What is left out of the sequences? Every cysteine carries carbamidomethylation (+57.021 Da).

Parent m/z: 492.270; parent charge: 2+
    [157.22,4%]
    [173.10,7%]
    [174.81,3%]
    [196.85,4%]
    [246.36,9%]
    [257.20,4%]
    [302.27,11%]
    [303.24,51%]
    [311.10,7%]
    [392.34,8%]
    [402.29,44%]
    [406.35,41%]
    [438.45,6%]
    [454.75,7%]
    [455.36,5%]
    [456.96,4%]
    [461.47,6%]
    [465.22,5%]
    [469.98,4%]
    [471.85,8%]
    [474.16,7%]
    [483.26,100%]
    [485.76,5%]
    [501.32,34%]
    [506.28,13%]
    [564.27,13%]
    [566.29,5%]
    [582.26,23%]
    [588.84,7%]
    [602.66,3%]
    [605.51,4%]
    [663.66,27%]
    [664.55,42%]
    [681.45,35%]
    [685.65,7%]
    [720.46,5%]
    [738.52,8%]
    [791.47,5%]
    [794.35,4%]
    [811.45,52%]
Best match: ATFYVVGAR - 99%
Theoretical neutral mass: 982.5236 Da | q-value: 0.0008 | Protein: chitin deacetylase (M408DRAFT_333035, A0A0C3AQ79) | Protein's organism: Serendipita vermifera | Residues whose order the peaks leave open: A8-R9
Assigned peaks:
* 246.36 = y2
* 303.24 = y3
* 402.29 = y4
* 501.32 = y5
* 664.55 = y6
* 811.45 = y7
* 406.35 = y7²⁺
* 456.96 = y8²⁺
* 173.10 = b2
* 582.26 = b5
* 681.45 = b6
* 738.52 = b7
* 157.22 = y1-H2O
* 302.27 = b3-H2O
* 465.22 = b4-H2O
* 564.27 = b5-H2O
* 720.46 = b7-H2O
* 791.47 = b8-H2O
* 455.36 = a4

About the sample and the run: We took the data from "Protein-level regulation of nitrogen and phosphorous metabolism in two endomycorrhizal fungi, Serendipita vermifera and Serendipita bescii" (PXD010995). In terms of species, the sample is from Serendipita vermifera MAFF 305830. Experimental condition: method: 2D LC-MS/MS, LTQ Orbitrap. Protease for the digest: trypsin. The fragment scans are low resolution (about ±0.5 m/z).